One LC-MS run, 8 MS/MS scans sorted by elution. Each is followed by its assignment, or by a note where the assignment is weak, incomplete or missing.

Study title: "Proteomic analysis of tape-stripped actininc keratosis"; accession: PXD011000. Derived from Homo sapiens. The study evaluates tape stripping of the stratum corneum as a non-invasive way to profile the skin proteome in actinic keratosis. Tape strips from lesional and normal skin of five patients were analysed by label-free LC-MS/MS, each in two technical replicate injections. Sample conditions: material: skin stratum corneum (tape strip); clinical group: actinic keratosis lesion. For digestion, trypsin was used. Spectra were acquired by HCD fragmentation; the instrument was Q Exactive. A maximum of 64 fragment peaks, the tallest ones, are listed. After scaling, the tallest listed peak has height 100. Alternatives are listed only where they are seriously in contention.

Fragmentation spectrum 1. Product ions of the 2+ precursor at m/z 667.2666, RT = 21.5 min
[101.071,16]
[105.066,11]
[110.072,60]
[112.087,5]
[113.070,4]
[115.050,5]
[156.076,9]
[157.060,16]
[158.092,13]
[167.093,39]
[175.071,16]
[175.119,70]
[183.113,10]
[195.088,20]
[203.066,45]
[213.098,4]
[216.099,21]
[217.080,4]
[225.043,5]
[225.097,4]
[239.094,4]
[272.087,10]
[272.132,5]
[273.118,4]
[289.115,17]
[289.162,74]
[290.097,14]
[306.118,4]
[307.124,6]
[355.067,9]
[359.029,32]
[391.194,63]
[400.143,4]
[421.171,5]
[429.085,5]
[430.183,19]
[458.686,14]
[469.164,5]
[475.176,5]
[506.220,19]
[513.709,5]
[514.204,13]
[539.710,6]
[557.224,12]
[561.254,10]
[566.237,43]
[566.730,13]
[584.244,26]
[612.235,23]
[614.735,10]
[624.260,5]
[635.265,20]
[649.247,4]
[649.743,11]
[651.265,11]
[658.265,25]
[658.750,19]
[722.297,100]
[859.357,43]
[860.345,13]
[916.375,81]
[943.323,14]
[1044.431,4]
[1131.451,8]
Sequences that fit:
1. SDSQGHSEDSER [secure, 99%]
PTMs: none | Matched intensity: 76% | Bond coverage: 9 of 11 | Protein match: Filaggrin (FLG, P20930) | Organism: Homo sapiens | Neutral mass: 1332.519 Da | Specificity: one end was not made by the enzyme
Identified fragments: 175.119 -> y1, 391.194 -> y3, 506.220 -> y4, 635.265 -> y5, 722.297 -> y6, 859.357 -> y7, 430.183 -> y7²⁺, 916.375 -> y8, 458.686 -> y8²⁺, 1044.431 -> y9, 1131.451 -> y10, 566.237 -> y10²⁺, 203.066 -> b2, 290.097 -> b3, 475.176 -> b5, 612.235 -> b6, 943.323 -> b9, 158.092 -> y1-NH3, 421.171 -> y7-H2O²⁺, 513.709 -> y9-H2O²⁺, 514.204 -> y9-NH3²⁺, 557.224 -> y10-H2O²⁺, 614.735 -> y11-H2O²⁺, 272.087 -> b3-H2O, 400.143 -> b4-H2O, 175.071 -> a2, 584.244 -> a6, 658.265 -> prec-H2O²⁺, 658.750 -> prec-NH3²⁺, 167.093 -> internal GH-CO, 195.088 -> internal GH, 216.099 -> internal SQ, 217.080 -> internal SE, 225.097 -> internal HS, 273.118 -> internal SQG, 469.164 -> internal HSED, 101.071 -> imm(Q), 110.072 -> imm(H), 112.087 -> imm(R-NH3)

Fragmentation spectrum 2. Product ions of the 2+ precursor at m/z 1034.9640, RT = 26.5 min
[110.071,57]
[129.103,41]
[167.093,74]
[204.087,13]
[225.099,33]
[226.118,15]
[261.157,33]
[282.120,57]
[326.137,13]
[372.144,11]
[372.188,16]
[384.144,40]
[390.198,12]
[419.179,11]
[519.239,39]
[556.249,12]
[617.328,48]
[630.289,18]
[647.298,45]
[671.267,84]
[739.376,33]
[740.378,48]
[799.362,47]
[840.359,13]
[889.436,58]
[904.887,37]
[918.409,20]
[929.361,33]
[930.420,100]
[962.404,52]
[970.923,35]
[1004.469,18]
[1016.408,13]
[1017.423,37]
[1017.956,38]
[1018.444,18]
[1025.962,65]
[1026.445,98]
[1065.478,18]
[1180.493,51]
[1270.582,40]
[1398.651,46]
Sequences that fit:
1. HSH(+57.02)HDKHEDNKQEENK [outside chance, 35%]
2. H(+57.02)SHHDKHEDNKQEENK [outside chance, 20%]
3. (+57.02)-HSHHDKHEDNKQEENK [outside chance, 15%]
Neutral mass: 2067.913 Da
Identified fragments (best match): 261.157 -> y2, 390.198 -> y3, 519.239 -> y4, 647.298 -> y5, 889.436 -> y7, 1004.469 -> y8, 1270.582 -> y10, 1398.651 -> y11, 225.099 -> b2, 419.179 -> b3, 556.249 -> b4, 671.267 -> b5, 799.362 -> b6, 1065.478 -> b8, 1180.493 -> b9, 840.359 -> b13²⁺, 904.887 -> b14²⁺, 129.103 -> y1-H2O, 372.188 -> y3-H2O, 918.409 -> b7-H2O, 1025.962 -> prec-H2O²⁺, 1026.445 -> prec-NH3²⁺, 282.120 -> internal SH(+57.02), 110.071 -> imm(H)

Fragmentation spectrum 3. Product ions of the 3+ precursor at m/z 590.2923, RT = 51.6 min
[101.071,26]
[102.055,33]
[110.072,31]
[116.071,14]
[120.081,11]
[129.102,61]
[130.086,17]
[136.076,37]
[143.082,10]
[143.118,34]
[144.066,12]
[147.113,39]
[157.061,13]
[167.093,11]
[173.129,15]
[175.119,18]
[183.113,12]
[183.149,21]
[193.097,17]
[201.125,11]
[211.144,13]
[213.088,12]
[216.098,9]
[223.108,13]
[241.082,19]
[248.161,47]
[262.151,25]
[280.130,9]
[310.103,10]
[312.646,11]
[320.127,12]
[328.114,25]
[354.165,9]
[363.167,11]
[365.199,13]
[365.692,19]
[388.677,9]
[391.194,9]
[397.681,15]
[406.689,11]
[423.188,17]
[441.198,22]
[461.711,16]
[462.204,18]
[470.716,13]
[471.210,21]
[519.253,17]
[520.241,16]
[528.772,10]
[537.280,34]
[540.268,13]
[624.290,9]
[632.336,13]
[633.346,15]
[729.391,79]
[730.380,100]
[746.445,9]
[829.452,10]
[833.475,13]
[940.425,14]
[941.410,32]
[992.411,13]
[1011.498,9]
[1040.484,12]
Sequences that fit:
1. SRHENTSQ(+0.98)VPLQESR [favoured, 80%]
Neutral mass: 1767.855 Da
Identified fragments: 175.119 -> y1, 262.151 -> y2, 391.194 -> y3, 519.253 -> y4, 632.336 -> y5, 729.391 -> y6, 365.199 -> y6²⁺, 624.290 -> b5, 312.646 -> b5²⁺, 363.167 -> b6²⁺, 406.689 -> b7²⁺, 941.410 -> b8, 471.210 -> b8²⁺, 1040.484 -> b9, 354.165 -> b6-H2O²⁺, 397.681 -> b7-H2O²⁺, 462.204 -> b8-H2O²⁺, 101.071 -> imm(Q), 102.055 -> imm(E), 110.072 -> imm(H)

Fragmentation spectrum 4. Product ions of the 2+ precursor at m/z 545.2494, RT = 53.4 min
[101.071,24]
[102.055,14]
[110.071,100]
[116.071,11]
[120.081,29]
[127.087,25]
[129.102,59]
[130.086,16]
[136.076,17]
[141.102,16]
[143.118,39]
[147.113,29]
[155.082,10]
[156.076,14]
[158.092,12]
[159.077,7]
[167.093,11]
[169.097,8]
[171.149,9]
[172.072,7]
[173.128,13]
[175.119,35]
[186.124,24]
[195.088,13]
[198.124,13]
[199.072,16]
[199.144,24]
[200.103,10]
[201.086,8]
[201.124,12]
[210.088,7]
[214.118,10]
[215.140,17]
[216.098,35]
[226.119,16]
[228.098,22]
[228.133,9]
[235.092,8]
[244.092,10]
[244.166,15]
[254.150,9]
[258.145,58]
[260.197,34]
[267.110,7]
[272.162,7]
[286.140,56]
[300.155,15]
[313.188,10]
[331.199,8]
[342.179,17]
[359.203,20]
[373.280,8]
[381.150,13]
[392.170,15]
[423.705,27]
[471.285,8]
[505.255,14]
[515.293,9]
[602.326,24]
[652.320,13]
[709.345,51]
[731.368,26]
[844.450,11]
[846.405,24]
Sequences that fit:
1. (+57.02)-GEHGFIGC(+57.02)R [favoured, 70%]
2. GE(+57.02)HGFIGC(+57.02)R [outside chance, 5%]
Neutral mass: 1088.484 Da
Identified fragments (best match): 175.119 -> y1, 392.170 -> y3, 505.255 -> y4, 652.320 -> y5, 709.345 -> y6, 846.405 -> y7, 423.705 -> y7²⁺, 244.092 -> b2, 381.150 -> b3, 158.092 -> y1-NH3, 216.098 -> a2, 102.055 -> imm(E), 110.071 -> imm(H), 120.081 -> imm(F)

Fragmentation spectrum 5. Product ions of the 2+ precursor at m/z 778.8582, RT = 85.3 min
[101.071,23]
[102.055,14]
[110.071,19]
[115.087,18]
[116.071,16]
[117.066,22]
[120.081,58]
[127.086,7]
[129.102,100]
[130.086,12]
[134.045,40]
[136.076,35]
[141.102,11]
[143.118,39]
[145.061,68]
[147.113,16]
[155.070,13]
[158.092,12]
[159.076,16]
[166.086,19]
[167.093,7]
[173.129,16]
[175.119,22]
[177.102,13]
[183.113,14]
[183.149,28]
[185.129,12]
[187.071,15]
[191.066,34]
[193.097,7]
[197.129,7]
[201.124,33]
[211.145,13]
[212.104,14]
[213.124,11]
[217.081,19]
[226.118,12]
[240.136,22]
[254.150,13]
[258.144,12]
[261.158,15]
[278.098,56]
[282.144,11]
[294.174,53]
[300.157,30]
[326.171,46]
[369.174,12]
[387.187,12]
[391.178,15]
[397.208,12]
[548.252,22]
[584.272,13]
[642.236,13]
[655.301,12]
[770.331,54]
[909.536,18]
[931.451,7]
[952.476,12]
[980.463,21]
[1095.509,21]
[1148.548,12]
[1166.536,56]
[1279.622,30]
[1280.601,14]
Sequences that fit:
1. KPADDQDPIDALSGD [secure, 99%]
PTMs: none | Matched intensity: 37% | Bond coverage: 8 of 14 | Protein match: Calpastatin (CAST, P20810) | Location: 643-657 | Organism: Homo sapiens | Neutral mass: 1555.702 Da | Specificity: one end was not made by the enzyme
Identified fragments: 134.045 -> y1, 191.066 -> y2, 278.098 -> y3, 391.178 -> y4, 655.301 -> b6, 770.331 -> b7, 980.463 -> b9, 1095.509 -> b10, 548.252 -> b10²⁺, 1166.536 -> b11, 1279.622 -> b12, 952.476 -> a9, 240.136 -> internal LSG-H2O, 258.144 -> internal LSG, 300.157 -> internal IDA, 326.171 -> internal DPI, 387.187 -> internal DALS, 397.208 -> internal PIDA, 642.236 -> internal PADDQD, 101.071 -> imm(Q)

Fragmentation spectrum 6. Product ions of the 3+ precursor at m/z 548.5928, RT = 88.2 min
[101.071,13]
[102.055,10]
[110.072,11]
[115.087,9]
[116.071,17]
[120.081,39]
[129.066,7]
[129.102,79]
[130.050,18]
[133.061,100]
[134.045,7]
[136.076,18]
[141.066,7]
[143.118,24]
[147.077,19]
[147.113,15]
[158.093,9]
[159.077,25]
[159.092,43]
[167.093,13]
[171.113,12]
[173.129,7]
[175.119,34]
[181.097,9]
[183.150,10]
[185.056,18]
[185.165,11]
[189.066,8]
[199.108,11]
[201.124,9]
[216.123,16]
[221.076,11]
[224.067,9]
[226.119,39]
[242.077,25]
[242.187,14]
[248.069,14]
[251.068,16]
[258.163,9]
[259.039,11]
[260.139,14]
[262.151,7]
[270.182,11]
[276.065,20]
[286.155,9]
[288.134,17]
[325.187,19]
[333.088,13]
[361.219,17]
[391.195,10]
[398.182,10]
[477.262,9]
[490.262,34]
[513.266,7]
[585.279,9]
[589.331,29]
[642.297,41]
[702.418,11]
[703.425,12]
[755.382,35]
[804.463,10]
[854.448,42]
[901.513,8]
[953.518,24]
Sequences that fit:
1. DC(+57.02)GATWVVLGH(+57.02)SER [favoured, 75%]
Neutral mass: 1642.757 Da
Identified fragments: 175.119 -> y1, 391.195 -> y3, 585.279 -> y4, 642.297 -> y5, 755.382 -> y6, 854.448 -> y7, 953.518 -> y8, 477.262 -> y8²⁺, 276.065 -> b2, 333.088 -> b3, 158.093 -> y1-NH3, 286.155 -> y2-H2O, 248.069 -> a2, 270.182 -> internal VLG, 102.055 -> imm(E), 110.072 -> imm(H), 159.092 -> imm(W)

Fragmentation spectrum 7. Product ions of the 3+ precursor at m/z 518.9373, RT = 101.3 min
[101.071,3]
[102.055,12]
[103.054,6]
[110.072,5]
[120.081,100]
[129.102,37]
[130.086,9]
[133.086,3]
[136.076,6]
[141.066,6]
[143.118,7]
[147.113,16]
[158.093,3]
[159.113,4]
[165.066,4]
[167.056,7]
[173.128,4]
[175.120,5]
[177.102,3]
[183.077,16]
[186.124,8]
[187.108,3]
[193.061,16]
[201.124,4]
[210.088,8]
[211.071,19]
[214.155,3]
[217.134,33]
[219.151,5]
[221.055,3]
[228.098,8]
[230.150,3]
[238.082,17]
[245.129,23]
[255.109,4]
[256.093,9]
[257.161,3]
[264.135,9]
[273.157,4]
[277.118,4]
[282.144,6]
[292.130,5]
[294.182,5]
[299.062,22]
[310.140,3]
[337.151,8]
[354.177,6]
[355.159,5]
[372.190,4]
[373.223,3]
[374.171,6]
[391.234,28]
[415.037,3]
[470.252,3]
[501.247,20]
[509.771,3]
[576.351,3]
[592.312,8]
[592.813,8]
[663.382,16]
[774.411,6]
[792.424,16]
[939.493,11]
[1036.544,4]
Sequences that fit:
1. (+57.02)-QSVFPFESGKPFK [favoured, 65%]
Neutral mass: 1553.790 Da
Identified fragments: 147.113 -> y1, 294.182 -> y2, 391.234 -> y3, 576.351 -> y5, 663.382 -> y6, 792.424 -> y7, 939.493 -> y8, 470.252 -> y8²⁺, 1036.544 -> y9, 592.312 -> y10²⁺, 372.190 -> b3, 129.102 -> y1-H2O, 130.086 -> y1-NH3, 373.223 -> y3-H2O, 774.411 -> y7-H2O, 509.771 -> y9-H2O²⁺, 255.109 -> b2-H2O, 256.093 -> b2-NH3, 354.177 -> b3-H2O, 355.159 -> b3-NH3, 501.247 -> b4-H2O, 158.093 -> a1, 159.113 -> internal SV-CO, 186.124 -> internal GK, 187.108 -> internal SV, 217.134 -> internal FP-CO, 245.129 -> internal FP, 273.157 -> internal SGK, 277.118 -> internal FE, 374.171 -> internal PFE, 101.071 -> imm(Q), 102.055 -> imm(E), 120.081 -> imm(F), 592.813 -> y10²⁺ iso1

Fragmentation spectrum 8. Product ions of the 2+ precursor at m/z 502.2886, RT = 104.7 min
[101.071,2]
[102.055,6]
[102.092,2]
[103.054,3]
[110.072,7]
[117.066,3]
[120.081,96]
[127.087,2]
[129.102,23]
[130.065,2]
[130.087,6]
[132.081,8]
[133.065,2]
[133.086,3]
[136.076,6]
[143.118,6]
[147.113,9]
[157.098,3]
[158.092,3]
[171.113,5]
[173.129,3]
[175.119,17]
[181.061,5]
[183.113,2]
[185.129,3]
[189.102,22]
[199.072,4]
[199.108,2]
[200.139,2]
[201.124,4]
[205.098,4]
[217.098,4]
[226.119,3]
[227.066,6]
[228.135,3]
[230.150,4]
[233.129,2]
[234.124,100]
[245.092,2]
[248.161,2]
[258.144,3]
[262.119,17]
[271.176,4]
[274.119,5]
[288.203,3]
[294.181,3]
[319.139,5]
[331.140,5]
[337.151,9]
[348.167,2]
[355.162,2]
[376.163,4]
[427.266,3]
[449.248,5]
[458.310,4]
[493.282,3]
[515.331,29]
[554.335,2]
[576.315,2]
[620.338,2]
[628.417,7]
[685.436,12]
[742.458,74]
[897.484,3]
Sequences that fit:
1. (+57.02)-GFGGIGGILR [favoured, 70%]
Neutral mass: 1002.563 Da
Identified fragments: 175.119 -> y1, 288.203 -> y2, 458.310 -> y4, 515.331 -> y5, 628.417 -> y6, 685.436 -> y7, 742.458 -> y8, 262.119 -> b2, 319.139 -> b3, 376.163 -> b4, 158.092 -> y1-NH3, 271.176 -> y2-NH3, 234.124 -> a2, 348.167 -> a4, 493.282 -> prec-H2O²⁺, 143.118 -> internal GI-CO, 171.113 -> internal GI, 205.098 -> internal FG, 228.135 -> internal GGI, 120.081 -> imm(F)